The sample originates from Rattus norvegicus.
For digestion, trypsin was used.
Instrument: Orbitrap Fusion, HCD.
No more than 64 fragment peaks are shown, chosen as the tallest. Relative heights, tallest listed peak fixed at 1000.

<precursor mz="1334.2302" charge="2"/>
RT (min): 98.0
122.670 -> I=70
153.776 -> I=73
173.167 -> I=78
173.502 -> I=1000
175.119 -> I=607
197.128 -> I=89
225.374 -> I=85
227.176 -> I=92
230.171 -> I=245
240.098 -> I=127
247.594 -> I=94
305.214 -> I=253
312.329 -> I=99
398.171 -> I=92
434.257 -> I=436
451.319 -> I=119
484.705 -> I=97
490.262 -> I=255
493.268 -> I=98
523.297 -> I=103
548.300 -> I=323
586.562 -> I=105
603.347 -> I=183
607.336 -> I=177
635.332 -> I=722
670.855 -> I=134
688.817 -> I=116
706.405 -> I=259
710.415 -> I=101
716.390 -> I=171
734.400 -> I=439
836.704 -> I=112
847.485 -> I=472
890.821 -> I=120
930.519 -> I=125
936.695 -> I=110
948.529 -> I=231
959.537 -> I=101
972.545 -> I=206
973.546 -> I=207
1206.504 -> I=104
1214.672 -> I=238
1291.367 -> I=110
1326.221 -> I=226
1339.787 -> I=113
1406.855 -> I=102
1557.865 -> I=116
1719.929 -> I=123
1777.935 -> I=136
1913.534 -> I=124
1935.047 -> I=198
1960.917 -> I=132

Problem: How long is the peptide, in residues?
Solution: Number of residues: 20.

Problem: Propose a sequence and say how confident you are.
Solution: [TMTpro]-ENSVLTYQTILEQQILSIDR
Conf.: near certain, 99%

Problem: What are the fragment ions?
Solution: 175.119 (y1) | 227.176 (int. IL) | 305.214 (whole tag) | 434.257 (b1) | 490.262 (y4) | 548.300 (b2) | 603.347 (y5) | 607.336 (a3) | 635.332 (b3) | 706.405 (a4) | 716.390 (b4-H2O) | 734.400 (b4) | 847.485 (b5) | 930.519 (b6-H2O) | 948.529 (b6) | 972.545 (y8) | 973.546 (y8 iso1) | 1214.672 (y10) | 1719.929 (y14)